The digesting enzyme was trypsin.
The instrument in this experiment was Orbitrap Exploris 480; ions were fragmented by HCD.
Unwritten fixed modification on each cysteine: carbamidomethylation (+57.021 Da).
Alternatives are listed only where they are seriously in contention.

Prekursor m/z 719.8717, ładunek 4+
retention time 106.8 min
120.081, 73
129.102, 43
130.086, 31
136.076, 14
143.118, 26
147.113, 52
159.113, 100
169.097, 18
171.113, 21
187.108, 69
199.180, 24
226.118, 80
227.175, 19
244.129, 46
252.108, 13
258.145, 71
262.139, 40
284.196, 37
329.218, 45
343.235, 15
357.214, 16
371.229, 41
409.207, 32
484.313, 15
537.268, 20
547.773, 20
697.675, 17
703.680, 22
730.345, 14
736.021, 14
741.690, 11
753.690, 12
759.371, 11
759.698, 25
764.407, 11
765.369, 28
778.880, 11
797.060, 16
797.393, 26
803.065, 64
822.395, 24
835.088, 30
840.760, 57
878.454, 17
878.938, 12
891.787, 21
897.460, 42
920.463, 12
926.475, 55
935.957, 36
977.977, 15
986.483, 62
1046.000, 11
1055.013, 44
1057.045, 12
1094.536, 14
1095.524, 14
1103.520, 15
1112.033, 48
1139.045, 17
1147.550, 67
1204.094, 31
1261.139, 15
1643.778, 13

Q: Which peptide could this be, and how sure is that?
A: VSGLLLANHTNISSLFDRCLQQFDK
Match confidence: 0.99

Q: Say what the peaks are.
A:
147.113 y1 +K
262.139 y2 +D
409.207 y3 +F
537.268 y4 +Q
1094.536 y8
547.773 y8²⁺
778.880 y12²⁺
1643.778 y13 +S
822.395 y13²⁺
878.938 y14²⁺ +I
935.957 y15²⁺ +N
986.483 y16²⁺ +T
1055.013 y17²⁺ +H
703.680 y17³⁺
1112.033 y18²⁺ +N
741.690 y18³⁺
1147.550 y19²⁺ +A
765.369 y19³⁺
1204.094 y20²⁺ +L
803.065 y20³⁺
840.760 y21³⁺ +L
878.454 y22³⁺ +L
897.460 y23³⁺ +G
926.475 y24³⁺ +S
187.108 b2 +VS
244.129 b3 +G
357.214 b4 +L
129.102 y1-H2O
130.086 y1-NH3
977.977 y16-NH3²⁺
1046.000 y17-H2O²⁺
1103.520 y18-NH3²⁺
1139.045 y19-NH3²⁺
169.097 b2-H2O
226.118 b3-H2O
159.113 a2
329.218 a4
143.118 internal-GL-CO
171.113 internal-GL
199.180 internal-LL-CO
227.175 internal-LL
252.108 internal-NH
258.145 internal-SGL
284.196 internal-GLL
371.229 internal-SGLL
120.081 imm. F

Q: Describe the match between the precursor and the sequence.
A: That is an error of -2.6 ppm, since the calculated m/z is 719.8735.

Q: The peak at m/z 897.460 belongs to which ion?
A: You are looking at y23³⁺ at m/z 897.460, which corresponds to the last 23 residues (GLLLANHTNISSLFDRCLQQFDK), charge 3+.

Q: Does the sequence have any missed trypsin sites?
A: 1 skipped, after R18.